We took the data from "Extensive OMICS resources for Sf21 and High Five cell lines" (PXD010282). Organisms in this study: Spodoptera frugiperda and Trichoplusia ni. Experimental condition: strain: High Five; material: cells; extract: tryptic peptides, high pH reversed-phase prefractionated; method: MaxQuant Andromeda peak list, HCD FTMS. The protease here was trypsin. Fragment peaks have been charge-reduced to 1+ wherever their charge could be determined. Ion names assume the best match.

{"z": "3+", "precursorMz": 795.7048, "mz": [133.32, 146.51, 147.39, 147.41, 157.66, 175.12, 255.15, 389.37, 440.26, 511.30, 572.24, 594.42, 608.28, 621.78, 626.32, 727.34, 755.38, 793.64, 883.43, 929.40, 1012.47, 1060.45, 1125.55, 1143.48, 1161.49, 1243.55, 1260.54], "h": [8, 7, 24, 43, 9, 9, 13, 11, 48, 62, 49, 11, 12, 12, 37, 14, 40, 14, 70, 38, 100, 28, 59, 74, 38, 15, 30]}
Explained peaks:
y(1) +R 175.12
y(4) +PAP 440.26
y(5) +A 511.30
y(6) +D 626.32
y(7) +E 755.38
y(8) +Q 883.43
y(9) +E 1012.47
y(10) +I 1125.55
b(8) 727.34
b(10) +SD 929.40
b(11) +M 1060.45
b(12) +T 1161.49
b(13) +V 1260.54
y(2)-NH3 255.15
b(7)-H2O 608.28
b(12)-H2O 1143.48
b(12)-H2O++ 572.24
b(13)-H2O++ 621.78
Interpretation: SGVSHSATSDMTVIEQEDAPAPR (very high, 99%)
Modifications: none
Calculated monoisotopic mass: 2384.0914 Da
Backbone bonds with an ion: 12 of 22
Source protein: ADP-ribosylation factor GTPase-activating protein 3 (LOC113500324, A0A7E5W8B3)
Residues: 282-304
Organism: Trichoplusia ni
Precursor neutral mass: 2384.093 Da